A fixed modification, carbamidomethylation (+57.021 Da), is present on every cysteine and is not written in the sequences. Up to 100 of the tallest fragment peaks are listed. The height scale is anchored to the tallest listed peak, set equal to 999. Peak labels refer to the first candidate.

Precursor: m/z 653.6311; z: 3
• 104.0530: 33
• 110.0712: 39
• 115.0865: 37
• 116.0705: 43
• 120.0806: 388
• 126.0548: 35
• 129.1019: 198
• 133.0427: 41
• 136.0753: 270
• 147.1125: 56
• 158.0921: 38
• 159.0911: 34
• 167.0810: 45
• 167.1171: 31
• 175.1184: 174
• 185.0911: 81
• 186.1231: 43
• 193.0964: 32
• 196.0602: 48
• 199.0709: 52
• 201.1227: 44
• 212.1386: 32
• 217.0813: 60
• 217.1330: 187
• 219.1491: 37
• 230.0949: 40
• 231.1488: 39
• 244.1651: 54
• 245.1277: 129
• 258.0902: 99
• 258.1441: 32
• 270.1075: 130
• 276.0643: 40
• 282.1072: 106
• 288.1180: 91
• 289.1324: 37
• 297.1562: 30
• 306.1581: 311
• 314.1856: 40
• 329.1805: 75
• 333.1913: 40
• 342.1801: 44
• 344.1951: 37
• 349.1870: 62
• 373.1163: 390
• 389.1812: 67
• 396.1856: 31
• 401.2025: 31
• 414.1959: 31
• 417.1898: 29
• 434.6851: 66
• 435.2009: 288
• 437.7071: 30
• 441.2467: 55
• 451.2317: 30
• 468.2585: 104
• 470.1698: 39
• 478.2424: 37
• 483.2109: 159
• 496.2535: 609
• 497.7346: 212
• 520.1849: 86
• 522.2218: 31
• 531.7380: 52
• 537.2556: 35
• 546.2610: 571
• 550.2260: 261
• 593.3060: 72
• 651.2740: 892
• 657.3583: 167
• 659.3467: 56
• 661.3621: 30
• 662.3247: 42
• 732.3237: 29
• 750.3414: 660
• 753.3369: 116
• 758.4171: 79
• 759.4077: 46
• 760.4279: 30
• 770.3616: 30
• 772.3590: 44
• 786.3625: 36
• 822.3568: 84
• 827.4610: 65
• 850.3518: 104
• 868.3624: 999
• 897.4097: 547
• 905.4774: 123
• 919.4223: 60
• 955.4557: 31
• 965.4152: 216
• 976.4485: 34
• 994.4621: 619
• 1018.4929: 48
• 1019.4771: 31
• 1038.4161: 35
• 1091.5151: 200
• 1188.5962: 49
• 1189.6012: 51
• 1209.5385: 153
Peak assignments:
y1 +R	175.12
y2 +M	306.16
y3 +E	435.20
y4 +D	550.23
y5 +T	651.27
y6 +V	750.34
y7 +F	897.41
y8 +P	994.46
y8(2+)	497.73
y9 +P	1091.52
y9(2+)	546.26
b2 +KG	186.12
b3 +Y	349.19
b4 +F	496.25
b5 +P	593.31
b5(2+)	297.16
b6 +C	753.34
b7 +D	868.36
b7(2+)	434.69
b8 +P	965.42
b8(2+)	483.21
b9(2+) +P	531.74
b10 +F	1209.54
y1-NH3	158.09
y2-NH3	289.13
y3-H2O	417.19
y8-H2O	976.45
y9-H2O(2+)	537.26
b4-H2O	478.24
b7-H2O	850.35
a4	468.26
int(TD-H2O)	199.07
int(VT)	201.12
int(TD)	217.08
int(FP-CO)	217.13
int(PC-CO)	230.09
int(FP)	245.13
int(PC)	258.09
int(CD)	276.06
int(PPF)	342.18
int(PFV)	344.20
int(PCD)	373.12
int(PPFV)	441.25
int(PCDP)	470.17
int(FPCD)	520.18
immonium M	104.05
immonium F	120.08
immonium C(cam)	133.04
immonium Y	136.08
Hits: {"KGYFPCDPPFVTDEMR": "very high"}
Intensity explained: 78%
Bond coverage: 14 of 15
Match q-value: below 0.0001
Further peaks fit a co-eluting peptide: KPGPDNYFVLGLPTGGTPK (3+, m/z 653.35): y1 147.11, y2 244.17, y7 657.36, b7 772.36, y9 827.46, b8 919.42, b9 1018.49, b11 1188.60

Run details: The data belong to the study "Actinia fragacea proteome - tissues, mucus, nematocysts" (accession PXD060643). Sample source (organism): Actinia fragacea. Recorded for this sample: material: nematocysts; extract: SDT buffer protein extract, trypsin digest. The enzyme used for digestion was trypsin. Data acquired on Q Exactive HF.